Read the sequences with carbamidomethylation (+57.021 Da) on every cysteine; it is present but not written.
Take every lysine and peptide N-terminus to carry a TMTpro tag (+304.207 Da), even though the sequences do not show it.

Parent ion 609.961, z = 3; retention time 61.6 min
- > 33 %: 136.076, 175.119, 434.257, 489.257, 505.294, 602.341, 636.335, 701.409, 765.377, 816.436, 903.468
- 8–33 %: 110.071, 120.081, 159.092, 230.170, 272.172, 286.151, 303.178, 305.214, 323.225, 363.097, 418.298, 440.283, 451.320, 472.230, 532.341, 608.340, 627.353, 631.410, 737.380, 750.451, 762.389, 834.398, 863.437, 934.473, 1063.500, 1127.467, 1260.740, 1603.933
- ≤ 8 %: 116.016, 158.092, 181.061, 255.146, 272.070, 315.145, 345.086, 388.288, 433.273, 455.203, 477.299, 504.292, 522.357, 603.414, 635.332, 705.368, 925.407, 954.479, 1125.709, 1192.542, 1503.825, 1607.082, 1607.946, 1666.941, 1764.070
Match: EAMECSDVIWQR
Assignment confidence: 0.99
Molecular formula: C71[13C]7H123N19[15N]2O25S2
Explained intensity: 66%
Organism: Rattus norvegicus
Observed mass: 1826.861 Da
Peaks accounted for: {"y1": 175.119, "y2": 303.178, "y3": 489.257, "y4": 602.341, "y5": 701.409, "y6": 816.436, "y7": 903.468, "y8": 1063.500, "y9": 1192.542, "b1": 434.257, "b2": 505.294, "b3": 636.335, "b4": 765.377, "b5": 925.407, "b7": 1127.467, "y1-NH3": 158.092, "y2-NH3": 286.151, "y3-NH3": 472.230, "a2": 477.299, "a3": 608.340, "a4": 737.380, "internal WQ": 315.145, "internal CSD-H2O": 345.086, "internal CSD": 363.097, "immonium W": 159.092, "tag ion": 305.214}

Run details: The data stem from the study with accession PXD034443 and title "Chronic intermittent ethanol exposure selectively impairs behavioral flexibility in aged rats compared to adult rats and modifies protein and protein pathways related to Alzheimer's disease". The sample was obtained from Rattus norvegicus. The peptides come from proteins digested with trypsin. Instrument: Q Exactive HF.